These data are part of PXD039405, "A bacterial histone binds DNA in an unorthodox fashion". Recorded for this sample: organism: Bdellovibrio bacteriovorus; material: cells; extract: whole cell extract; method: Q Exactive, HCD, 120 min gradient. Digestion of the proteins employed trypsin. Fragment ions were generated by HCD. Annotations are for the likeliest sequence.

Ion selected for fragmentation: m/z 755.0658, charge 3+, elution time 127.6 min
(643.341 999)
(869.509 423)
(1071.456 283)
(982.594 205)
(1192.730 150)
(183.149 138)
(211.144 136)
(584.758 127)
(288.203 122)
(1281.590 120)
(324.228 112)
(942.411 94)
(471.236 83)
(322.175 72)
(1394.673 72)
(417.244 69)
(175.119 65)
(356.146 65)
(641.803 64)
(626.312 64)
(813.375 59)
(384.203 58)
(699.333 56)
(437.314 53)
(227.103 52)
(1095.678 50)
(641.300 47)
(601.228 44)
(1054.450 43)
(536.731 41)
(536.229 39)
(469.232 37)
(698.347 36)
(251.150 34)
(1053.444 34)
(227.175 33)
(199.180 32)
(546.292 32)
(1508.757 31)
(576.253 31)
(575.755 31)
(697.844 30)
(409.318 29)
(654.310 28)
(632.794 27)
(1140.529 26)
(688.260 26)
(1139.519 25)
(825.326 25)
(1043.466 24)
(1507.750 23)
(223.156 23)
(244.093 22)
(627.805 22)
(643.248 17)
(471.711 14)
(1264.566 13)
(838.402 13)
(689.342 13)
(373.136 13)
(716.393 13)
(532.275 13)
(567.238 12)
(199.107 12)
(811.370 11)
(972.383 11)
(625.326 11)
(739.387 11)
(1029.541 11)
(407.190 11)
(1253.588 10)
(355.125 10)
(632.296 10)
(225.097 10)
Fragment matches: 175.119: y1 +R; 288.203: y2 +L; 417.244: y3 +E; 546.292: y4 +E; 643.341: y5 +P; 322.175: y5^2; 869.509: y7 +LI; 982.594: y8 +L; 1095.678: y9 +L; 1192.730: y10 +P; 384.203: b3 +VFH; 471.236: b4 +S; 699.333: b6 +PM; 813.375: b7 +N; 407.190: b7^2; 942.411: b8 +E; 471.711: b8^2; 1071.456: b9 +E; 536.229: b9^2; 584.758: b10^2 +P; 1281.590: b11 +L; 641.300: b11^2; 1394.673: b12 +L; 697.844: b12^2; 1507.750: b13 +L; 625.326: y5-H2O; 626.312: y5-NH3; 1053.444: b9-H2O; 575.755: b10-H2O^2; 1264.566: b11-NH3; 632.296: b11-H2O^2; 632.794: b11-NH3^2; 1043.466: a9; 183.149: internal PL-CO; 199.107: internal EP-CO; 199.180: internal LL-CO; 211.144: internal PL; 225.097: internal HS; 227.103: internal EP; 227.175: internal LL; 244.093: internal NE; 324.228: internal PLL; 355.125: internal NEE-H2O; 356.146: internal EEP; 373.136: internal NEE; 437.314: internal PLLL; 469.232: internal EEPL; 601.228: internal PMNEE; 536.731: b9^2+i; 576.253: b10-H2O^2+i; 641.803: b11^2+i; 698.347: b12^2+i; 1054.450: b9-H2O+i; 1508.757: b13+i
Ranking:
- VFHSPMNEEPLLLIPEELR (firm)
PTMs: none
Calculated mass: 2262.1718 Da
Error: +1.6 ppm
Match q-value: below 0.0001
Species: Bdellovibrio bacteriovorus
Neutral mass: 2262.176 Da